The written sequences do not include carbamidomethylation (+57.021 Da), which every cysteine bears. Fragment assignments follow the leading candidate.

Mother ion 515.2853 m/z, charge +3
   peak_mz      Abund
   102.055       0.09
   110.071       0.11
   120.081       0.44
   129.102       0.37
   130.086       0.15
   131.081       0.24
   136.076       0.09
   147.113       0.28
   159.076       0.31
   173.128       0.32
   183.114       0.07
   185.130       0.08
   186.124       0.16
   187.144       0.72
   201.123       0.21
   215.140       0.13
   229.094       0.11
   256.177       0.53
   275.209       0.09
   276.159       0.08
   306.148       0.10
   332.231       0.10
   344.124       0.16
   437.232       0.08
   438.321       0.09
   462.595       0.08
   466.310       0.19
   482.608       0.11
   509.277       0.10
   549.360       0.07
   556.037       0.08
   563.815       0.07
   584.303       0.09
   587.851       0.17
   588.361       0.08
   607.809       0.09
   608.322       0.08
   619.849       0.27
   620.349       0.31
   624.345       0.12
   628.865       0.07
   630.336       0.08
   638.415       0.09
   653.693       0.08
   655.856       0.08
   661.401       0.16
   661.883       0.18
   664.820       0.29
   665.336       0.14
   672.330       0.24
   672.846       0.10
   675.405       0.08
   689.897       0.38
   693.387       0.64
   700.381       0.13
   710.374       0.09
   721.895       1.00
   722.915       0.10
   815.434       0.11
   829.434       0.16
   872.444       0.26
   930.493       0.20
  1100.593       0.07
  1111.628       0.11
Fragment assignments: y1 (147.113); y2 (275.209); y3 (332.231); y5 (624.345); y10++ (619.849); y11++ (693.387); y11+++ (462.595); y12++ (721.895); b2 (159.076); b3 (306.148); y1-H2O (129.102); y1-NH3 (130.086); y10-CH4SO++ (587.851); y12-CH4SO++ (689.897); a2 (131.081); prec-H2O+++ (509.277); imm(E) (102.055); imm(F) (120.081); imm(Y) (136.076); y10++ iso1 (620.349)
Proposed sequence: TGFIRVVM[Oxidation]YEGKK, probability 0.90
Monoisotopic mass: 1542.8228 Da
Precursor error: +7.3 ppm
Bonds covered: 7 of 12
Source protein: Thrombospondin-1 (THBS1, P07996)
Residues the ladder does not order: I4-M8, Y9-E10

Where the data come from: Sample organism: Homo sapiens. Peptides were generated by digestion with trypsin. Dissociation method: HCD.